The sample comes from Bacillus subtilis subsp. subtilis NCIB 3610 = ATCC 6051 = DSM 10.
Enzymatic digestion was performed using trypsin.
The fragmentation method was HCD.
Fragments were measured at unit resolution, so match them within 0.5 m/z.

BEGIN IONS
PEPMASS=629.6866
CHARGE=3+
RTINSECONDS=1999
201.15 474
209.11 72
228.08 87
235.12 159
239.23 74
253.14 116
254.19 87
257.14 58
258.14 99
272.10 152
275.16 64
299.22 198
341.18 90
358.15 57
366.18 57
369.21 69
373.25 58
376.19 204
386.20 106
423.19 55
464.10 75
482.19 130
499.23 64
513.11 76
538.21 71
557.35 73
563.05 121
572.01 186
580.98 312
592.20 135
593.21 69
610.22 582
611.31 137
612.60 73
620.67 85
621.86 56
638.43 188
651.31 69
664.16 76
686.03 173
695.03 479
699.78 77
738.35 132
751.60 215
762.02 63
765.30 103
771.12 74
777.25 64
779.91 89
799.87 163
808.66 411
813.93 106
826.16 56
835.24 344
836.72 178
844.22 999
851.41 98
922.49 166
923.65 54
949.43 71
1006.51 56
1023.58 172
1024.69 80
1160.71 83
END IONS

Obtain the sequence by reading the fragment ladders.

The 3+ precursor at m/z 629.6866 corresponds to a neutral mass of 1886.038 Da.

Starting from water plus a proton (19.018), the y series reads from the C-terminus:
y2 275.16: +256.14 = maybe K/Q + K/Q
y3 376.19: +101.03 = T
y4 513.11: +136.92 = H
y5 610.22: +97.11 = P
y6 738.35: +128.13 = K/Q
y7 851.41: +113.06 = L/I
y8 922.49: +71.08 = A
y9 1023.58: +101.09 = T
y10 1160.71: +137.13 = H
MH+ minus the last y ion: 726.34 = residues not identified by this step

In the b series, reading runs from the N-terminus and begins at a proton (1.007):
b2 201.15: +200.14 = a gap (could be A + E, or L/I + S, or T + V, in either order)
b3 272.10: +70.95 = A
b4 386.20: +114.10 = N
b5 499.23: +113.03 = L/I

b 499.23 plus y 1160.71 differs from the neutral mass plus two protons by 228.11 = a gap (could be D + L/I, or E + V, or M + P, or N + N, in either order)

Together the steps give <200.14>ANL<228.11>HTAL(K/Q)PHT<256.14>, with each open stretch written as its mass. L stands for leucine or isoleucine, which have the same mass.

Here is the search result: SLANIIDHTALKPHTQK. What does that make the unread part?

200.14 Da is SL, whose residues add up to 200.116.
228.11 Da is ID, whose residues add up to 228.111.
256.14 Da is QK, whose residues add up to 256.154.
The whole peptide comes to 1886.037 Da, against 1886.038 measured.

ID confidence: high, 99%
Peak assignments: 201.15 = b2 | 258.14 = y2-NH3 | 272.10 = b3 | 275.16 = y2 | 369.21 = b4-NH3 | 376.19 = y3 | 386.20 = b4 | 482.19 = b5-NH3 | 499.23 = b5 | 513.11 = y4 | 563.05 = y15³⁺ | 572.01 = y10-H2O²⁺ | 580.98 = y10²⁺ | 592.20 = y5-H2O | 610.22 = y5 | 611.31 = y5+i | 638.43 = y11²⁺ | 686.03 = y12-H2O²⁺ | 695.03 = y12²⁺ | 738.35 = y6 | 751.60 = y13²⁺ | 799.87 = y14-NH3²⁺ or y14-H2O²⁺ | 808.66 = y14²⁺ | 844.22 = y15²⁺ | 851.41 = y7 | 922.49 = y8 | 923.65 = y8+i | 1006.51 = y9-NH3 | 1023.58 = y9 | 1024.69 = y9+i | 1160.71 = y10